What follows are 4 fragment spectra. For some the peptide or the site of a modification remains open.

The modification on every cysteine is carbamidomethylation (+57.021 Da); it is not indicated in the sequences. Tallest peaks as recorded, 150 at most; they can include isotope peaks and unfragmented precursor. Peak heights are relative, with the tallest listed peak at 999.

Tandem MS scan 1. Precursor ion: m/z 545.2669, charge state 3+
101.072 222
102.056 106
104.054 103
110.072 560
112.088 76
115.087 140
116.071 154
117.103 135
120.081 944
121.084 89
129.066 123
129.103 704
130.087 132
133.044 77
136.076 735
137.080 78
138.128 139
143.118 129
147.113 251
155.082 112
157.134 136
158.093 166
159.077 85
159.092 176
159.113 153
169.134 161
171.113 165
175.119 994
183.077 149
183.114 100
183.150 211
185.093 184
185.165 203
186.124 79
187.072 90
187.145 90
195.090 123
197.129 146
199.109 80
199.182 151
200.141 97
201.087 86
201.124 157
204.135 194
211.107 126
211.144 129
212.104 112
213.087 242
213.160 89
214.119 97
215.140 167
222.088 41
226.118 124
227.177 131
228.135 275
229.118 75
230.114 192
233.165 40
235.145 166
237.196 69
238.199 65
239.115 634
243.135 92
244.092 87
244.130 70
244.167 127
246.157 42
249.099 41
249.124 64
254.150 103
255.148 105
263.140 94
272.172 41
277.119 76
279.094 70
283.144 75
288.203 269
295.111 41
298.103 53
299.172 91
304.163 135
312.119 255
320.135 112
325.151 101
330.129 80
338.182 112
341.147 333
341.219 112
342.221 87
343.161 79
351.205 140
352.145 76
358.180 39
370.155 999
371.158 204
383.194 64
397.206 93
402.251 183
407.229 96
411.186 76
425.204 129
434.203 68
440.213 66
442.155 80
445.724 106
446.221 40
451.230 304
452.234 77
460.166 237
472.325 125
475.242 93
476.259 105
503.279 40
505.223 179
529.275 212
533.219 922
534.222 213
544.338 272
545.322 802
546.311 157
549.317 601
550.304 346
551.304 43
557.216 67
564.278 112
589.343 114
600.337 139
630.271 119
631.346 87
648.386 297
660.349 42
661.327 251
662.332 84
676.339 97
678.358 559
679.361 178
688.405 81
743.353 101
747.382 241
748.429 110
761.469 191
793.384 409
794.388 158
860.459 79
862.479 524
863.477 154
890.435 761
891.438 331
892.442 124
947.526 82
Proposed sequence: THMYPIPDQVFER picked at isotope +1, probability 0.99
Chemical formula: C74H109N19O21S
Calculated monoisotopic mass: 1631.7766 Da
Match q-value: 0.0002
Protein match: Non-repetitive nucleoporin (NCU04463, Q7RYE4)
Residues: 150-162
Observed mass: 1632.779 Da (M+1 peak)
Stretches of unproven order: T1-H2
Marked peaks:
y1: 175.119
y2: 304.163
y3: 451.230
y3 2+: 226.118
y4: 550.304
y5: 678.358
y6: 793.384
y7: 890.435
y7 2+: 445.724
b2: 239.115
b3: 370.155
b4: 533.219
b5: 630.271
b6: 743.353
y1-NH3: 158.093
y3-NH3: 434.203
y5-H2O: 660.349
y5-NH3: 661.327
b3-H2O: 352.145
a4: 505.223
internal PI-CO: 183.150
internal PD-CO: 185.093
internal QV-CO: 200.141
internal PI: 211.144
internal PD: 213.087
internal QV: 228.135
internal DQ: 244.092
internal FE-CO: 249.124
internal FE: 277.119
internal MY: 295.111
internal PDQ: 341.147
internal DQV: 343.161
internal PDQV: 440.213
Q immonium: 101.072
E immonium: 102.056
M immonium: 104.054
H immonium: 110.072
R-NH3 immonium: 112.088
F immonium: 120.081
Y immonium: 136.076
F immonium isotope: 121.084
Y immonium isotope: 137.080
b3 isotope: 371.158
y3 isotope: 452.234
b4 isotope: 534.222
y4 isotope: 551.304
y5-NH3 isotope: 662.332
y5 isotope: 679.361
y6 isotope: 794.388
y7 isotope: 891.438
y7 2nd isotope: 892.442

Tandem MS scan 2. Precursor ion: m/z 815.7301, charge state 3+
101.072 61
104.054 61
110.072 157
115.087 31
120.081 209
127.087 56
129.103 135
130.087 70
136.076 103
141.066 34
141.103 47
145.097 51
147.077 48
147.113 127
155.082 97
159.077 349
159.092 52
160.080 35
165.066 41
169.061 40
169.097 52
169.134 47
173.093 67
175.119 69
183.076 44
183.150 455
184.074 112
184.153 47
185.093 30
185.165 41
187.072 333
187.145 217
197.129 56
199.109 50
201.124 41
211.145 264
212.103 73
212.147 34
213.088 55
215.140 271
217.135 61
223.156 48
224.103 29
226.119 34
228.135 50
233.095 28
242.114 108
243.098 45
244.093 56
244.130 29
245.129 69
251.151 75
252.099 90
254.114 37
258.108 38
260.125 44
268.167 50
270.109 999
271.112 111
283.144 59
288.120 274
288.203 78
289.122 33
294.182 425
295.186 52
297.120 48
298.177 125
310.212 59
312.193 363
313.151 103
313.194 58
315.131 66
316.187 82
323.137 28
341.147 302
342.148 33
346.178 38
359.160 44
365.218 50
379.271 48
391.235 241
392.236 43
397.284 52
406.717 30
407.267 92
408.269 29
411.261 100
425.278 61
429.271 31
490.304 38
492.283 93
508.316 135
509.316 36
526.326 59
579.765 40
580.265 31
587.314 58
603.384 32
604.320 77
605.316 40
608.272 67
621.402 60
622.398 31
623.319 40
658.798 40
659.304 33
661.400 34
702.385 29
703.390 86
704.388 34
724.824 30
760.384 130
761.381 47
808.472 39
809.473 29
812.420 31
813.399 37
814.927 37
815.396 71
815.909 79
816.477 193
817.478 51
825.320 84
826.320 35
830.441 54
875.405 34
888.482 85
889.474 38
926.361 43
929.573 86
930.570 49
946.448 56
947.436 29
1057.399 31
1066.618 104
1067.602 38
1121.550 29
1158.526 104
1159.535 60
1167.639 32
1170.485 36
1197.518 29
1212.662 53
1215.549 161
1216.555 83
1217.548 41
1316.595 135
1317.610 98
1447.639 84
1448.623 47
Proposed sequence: DATAPITITLMTGPDADHMTPFK picked at isotope +1, probability 0.99
Chemical formula: C107H170N26O35S2
Calculated monoisotopic mass: 2443.1763 Da
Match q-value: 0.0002
Protein match: Anchored cell wall protein 2 (acw-2, Q7SGG5)
Residues: 40-62
Observed mass: 2444.168 Da (M+1 peak)
Stretches of unproven order: D1-A2, P5-L10, P14-D15
Marked peaks:
y1: 147.113
y2: 294.182
y3: 391.235
y4: 492.283
y5: 623.319
y6: 760.384
y7: 875.405
y8: 946.448
y10: 1158.526
y10 2+: 579.765
y11: 1215.549
y12: 1316.595
y12 2+: 658.798
y13: 1447.639
b2: 187.072
b3: 288.120
b4: 359.160
y1-H2O: 129.103
y1-NH3: 130.087
y5-H2O: 605.316
b2-H2O: 169.061
b3-H2O: 270.109
b4-H2O: 341.147
a2: 159.077
a3: 260.125
p 3+: 815.396
internal GP-CO: 127.087
internal AP-CO: 141.103
internal AT-CO: 145.097
internal GP: 155.082
internal AP: 169.097
internal AT: 173.093
internal PI-CO: 183.150
internal PD-CO: 185.093
internal IT-CO: 187.145
internal IT-H2O: 197.129
internal TP: 199.109
internal PI: 211.145
internal PD: 213.088
internal IT: 215.140
internal PF-CO: 217.135
internal ATA-H2O: 226.119
internal MT: 233.095
internal ATA: 244.130
internal PF: 245.129
internal TIT-H2O: 298.177
internal PIT: 312.193
internal TIT: 316.187
internal TLM: 346.178
internal PITI: 425.278
internal ITIT: 429.271
internal PITIT: 526.326
M immonium: 104.054
H immonium: 110.072
F immonium: 120.081
a2 isotope: 160.080
internal PI-CO isotope: 184.153
internal PI isotope: 212.147
b3-H2O isotope: 271.112
b3 isotope: 289.122
y2 isotope: 295.186
internal PIT isotope: 313.194
b4-H2O isotope: 342.148
y3 isotope: 392.236
y10 2+ isotope: 580.265
y12 2+ isotope: 659.304
y6 isotope: 761.381
y10 isotope: 1159.535
y11 isotope: 1216.555
y11 2nd isotope: 1217.548

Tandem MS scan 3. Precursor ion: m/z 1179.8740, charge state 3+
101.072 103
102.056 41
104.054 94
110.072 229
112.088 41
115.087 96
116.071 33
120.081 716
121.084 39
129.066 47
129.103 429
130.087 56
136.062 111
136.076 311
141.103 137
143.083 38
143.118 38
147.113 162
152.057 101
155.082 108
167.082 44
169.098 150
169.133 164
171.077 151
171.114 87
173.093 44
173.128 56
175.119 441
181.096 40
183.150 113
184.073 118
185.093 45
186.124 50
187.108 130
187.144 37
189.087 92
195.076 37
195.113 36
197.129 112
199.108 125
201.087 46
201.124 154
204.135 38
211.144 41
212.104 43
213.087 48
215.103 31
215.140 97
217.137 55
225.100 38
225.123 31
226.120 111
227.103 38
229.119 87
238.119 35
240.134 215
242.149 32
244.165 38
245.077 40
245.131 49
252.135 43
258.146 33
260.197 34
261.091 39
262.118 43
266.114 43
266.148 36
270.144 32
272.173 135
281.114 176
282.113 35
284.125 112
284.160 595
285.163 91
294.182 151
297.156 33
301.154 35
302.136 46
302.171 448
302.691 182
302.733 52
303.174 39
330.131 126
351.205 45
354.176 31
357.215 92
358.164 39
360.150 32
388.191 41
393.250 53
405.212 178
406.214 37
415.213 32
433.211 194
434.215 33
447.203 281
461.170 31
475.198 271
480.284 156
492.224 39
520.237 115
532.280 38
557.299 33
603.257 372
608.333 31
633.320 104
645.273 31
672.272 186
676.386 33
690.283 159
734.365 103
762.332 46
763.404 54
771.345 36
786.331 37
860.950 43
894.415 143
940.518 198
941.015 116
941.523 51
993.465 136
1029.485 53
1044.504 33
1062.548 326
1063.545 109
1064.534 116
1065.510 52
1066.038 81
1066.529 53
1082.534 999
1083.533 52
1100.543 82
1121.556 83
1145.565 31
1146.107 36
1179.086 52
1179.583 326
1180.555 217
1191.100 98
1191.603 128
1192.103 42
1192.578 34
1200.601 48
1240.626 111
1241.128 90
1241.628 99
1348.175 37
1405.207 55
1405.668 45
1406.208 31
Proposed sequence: STLMVDDVVSANCS[Phospho]PSLRPVVS[Phospho]PAMSGISMLR picked at isotope +1, probability 0.50; or STLMVDDVVS[Phospho]ANCSPSLRPVVS[Phospho]PAMSGISMLR picked at isotope +1, probability 0.15; or STLMVDDVVSANCS[Phospho]PS[Phospho]LRPVVSPAMSGISMLR picked at isotope +1, probability 0.05; or STLMVDDVVSANCSPS[Phospho]LRPVVS[Phospho]PAMSGISMLR picked at isotope +1, probability 0.05
Observed mass: 3536.600 Da (M+1 peak)
Marked peaks, assuming the first:
y1: 175.119
y6: 676.386
y10: 1062.548
b2: 189.087
b3: 302.171
b4: 433.211
b5: 532.280
b7: 762.332
y4-NH3 2+: 245.131
y18-H3PO4 2+: 940.518
b2-H2O: 171.077
b3-H2O: 284.160
b10-H2O: 1029.485
internal VSA-H2O: 240.134
internal VSA: 258.146
internal VDD: 330.131
internal VVSA: 357.215
internal MVDD: 461.170
M immonium: 104.054
R-NH3 immonium: 112.088
b3-H2O isotope: 285.163
b3 isotope: 303.174
b4 isotope: 434.215
y18-H3PO4 2+ isotope: 941.015
y18-H3PO4 2+ 2nd isotope: 941.523
y10 isotope: 1063.545

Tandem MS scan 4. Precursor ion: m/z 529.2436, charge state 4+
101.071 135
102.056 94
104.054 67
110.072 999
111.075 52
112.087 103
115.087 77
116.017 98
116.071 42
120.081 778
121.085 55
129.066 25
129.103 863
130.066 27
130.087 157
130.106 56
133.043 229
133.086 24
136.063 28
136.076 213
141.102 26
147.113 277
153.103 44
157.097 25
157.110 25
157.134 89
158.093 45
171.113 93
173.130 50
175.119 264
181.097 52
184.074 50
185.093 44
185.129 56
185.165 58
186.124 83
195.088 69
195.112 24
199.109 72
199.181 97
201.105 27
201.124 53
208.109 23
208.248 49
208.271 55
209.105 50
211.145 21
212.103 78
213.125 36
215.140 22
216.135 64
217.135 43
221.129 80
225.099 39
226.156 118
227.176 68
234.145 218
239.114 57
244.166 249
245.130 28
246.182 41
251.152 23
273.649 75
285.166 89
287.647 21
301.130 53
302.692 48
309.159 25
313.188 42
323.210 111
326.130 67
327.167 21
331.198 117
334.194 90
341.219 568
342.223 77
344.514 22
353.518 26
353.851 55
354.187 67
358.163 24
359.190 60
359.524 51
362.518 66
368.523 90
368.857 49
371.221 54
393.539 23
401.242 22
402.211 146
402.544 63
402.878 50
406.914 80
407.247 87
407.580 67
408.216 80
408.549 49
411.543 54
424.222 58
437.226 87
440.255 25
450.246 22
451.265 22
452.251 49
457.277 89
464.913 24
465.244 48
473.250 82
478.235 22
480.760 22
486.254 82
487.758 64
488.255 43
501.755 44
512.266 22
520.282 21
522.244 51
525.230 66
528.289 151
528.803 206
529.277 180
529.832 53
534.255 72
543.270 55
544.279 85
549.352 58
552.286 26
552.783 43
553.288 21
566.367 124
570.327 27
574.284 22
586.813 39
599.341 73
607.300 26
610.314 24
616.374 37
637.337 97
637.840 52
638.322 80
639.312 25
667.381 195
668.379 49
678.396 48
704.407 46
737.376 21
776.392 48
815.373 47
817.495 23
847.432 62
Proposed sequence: RQSTHKY[Phospho]HT[Phospho]FPTQPPK picked at isotope +1, probability 0.40; or RQS[Phospho]T[Phospho]HKYHTFPTQPPK picked at isotope +1, probability 0.10; or RQS[Phospho]THKY[Phospho]HTFPTQPPK picked at isotope +1, probability 0.10; or RQS[Phospho]THKYHT[Phospho]FPTQPPK picked at isotope +1, probability 0.10
Observed mass: 2112.945 Da (M+1 peak)
Marked peaks, assuming the first:
y1: 147.113
y2: 244.166
y3: 341.219
y3 2+: 171.113
y5: 570.327
y6: 667.381
y6 2+: 334.194
b2: 285.166
b4: 473.250
b5: 610.314
y1-H2O: 129.103
y1-NH3: 130.087
y2-H2O: 226.156
y3-H2O: 323.210
y4-H2O: 451.265
y4-NH3: 452.251
b3-H2O: 354.187
internal PTQ-H2O: 309.159
internal PTQ: 327.167
internal PTQP: 424.222
Q immonium: 101.071
H immonium: 110.072
R-NH3 immonium: 112.087
F immonium: 120.081
Y immonium: 136.076
H immonium isotope: 111.075
F immonium isotope: 121.085
y1-H2O isotope: 130.106
y3 isotope: 342.223
y6 isotope: 668.379

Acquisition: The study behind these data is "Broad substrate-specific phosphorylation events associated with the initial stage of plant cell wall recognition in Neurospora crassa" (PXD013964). This sample is of Neurospora crassa origin. Digestion: trypsin. Measured on Q Exactive.